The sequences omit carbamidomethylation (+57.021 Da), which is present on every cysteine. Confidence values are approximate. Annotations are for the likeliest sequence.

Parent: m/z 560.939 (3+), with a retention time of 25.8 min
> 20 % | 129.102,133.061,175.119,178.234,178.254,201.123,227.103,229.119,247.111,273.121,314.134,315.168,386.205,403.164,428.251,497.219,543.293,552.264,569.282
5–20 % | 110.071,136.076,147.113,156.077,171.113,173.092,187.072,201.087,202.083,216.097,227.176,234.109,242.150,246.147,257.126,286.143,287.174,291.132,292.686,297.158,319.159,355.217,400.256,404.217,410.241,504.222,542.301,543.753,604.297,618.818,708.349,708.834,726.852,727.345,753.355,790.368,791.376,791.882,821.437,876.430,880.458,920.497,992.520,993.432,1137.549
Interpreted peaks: y1 at 147.113; y5²⁺ at 319.159; y6 at 708.349; y7 at 821.437; y8 at 920.497; y10 at 1137.549; y10²⁺ at 569.282; y11²⁺ at 618.818; y13²⁺ at 726.852; y14²⁺ at 791.376; b2 at 229.119; y1-H2O at 129.102; a2 at 201.123; H immonium at 110.071; y14²⁺ isotope at 791.882
Interpretation: VEESVGCVLAHDHTK
Conf.: firm, 99%
PTMs: only the fixed ones
Calculated monoisotopic mass: 1679.7937 Da
Intensity explained: 20%
Protein: Molybdopterin molybdenumtransferase (Moth_0932, Q2RJZ0)
Species: Moorella thermoacetica
Order not shown by the fragments: E3-S4, G6-C7, H11-T14

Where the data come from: The material is from Moorella thermoacetica ATCC 39073. For digestion, trypsin was used. MS2 spectra: HCD, acquired on Orbitrap Fusion Lumos.